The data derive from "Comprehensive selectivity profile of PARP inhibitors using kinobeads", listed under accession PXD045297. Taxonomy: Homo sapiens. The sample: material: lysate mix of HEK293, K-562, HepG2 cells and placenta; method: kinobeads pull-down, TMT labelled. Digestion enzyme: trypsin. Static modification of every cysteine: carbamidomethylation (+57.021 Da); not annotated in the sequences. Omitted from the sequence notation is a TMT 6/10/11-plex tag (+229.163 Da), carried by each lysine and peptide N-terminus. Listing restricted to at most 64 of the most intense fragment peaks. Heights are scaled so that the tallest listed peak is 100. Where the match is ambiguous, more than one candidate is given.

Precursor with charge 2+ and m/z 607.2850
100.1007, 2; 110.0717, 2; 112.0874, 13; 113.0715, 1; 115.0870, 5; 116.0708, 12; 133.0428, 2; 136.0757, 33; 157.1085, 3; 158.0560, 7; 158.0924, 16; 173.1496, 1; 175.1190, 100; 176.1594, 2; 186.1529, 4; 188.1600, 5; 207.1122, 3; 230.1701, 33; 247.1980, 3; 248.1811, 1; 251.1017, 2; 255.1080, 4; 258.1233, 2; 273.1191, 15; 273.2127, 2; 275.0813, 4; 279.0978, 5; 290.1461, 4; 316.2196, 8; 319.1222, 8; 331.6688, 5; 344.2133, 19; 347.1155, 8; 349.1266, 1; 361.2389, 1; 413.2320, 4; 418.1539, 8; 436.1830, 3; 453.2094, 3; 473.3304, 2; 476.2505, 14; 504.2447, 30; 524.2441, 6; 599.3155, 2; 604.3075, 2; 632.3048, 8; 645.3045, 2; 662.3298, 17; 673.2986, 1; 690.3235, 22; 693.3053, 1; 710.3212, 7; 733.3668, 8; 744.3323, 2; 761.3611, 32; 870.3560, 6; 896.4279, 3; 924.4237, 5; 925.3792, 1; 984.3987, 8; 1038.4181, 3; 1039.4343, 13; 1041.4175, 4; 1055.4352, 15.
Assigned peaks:
mz,ion
112.09,immonium R-NH3
133.04,immonium C(cam)
136.08,immonium Y
157.11,y1-H2O+
158.09,y1-NH3+
175.12,y1+
230.17,whole tag
251.10,int. YD-CO
258.12,int. WA
273.12,y2-NH3+
279.10,int. YD
290.15,y2+
316.22,a1+
319.12,int. CW-CO
344.21,b1+
347.12,int. CW
418.15,int. CWA
436.18,y3-NH3+
453.21,y3+
476.25,a2+
504.24,b2+
524.24,y4+
662.33,a3+
673.30,b3-NH3+
690.32,b3+
693.31,y5-NH3+
710.32,y5+
733.37,a4+
744.33,b4-NH3+
761.36,b4+
870.36,y6+
896.43,a5+
924.42,b5+
Best candidate: NCWAYDR [near certain, 99%]
Modifications: only the fixed ones; Molecular formula: C50[13C]4H77N14[15N]O15S; Theoretical neutral mass: 1212.5549 Da; Precursor mass error: +0.5 ppm; Matched intensity: 77%; Protein's organism: Homo sapiens; Precursor neutral mass: 1212.555 Da; Order not fixed by the main ion series: none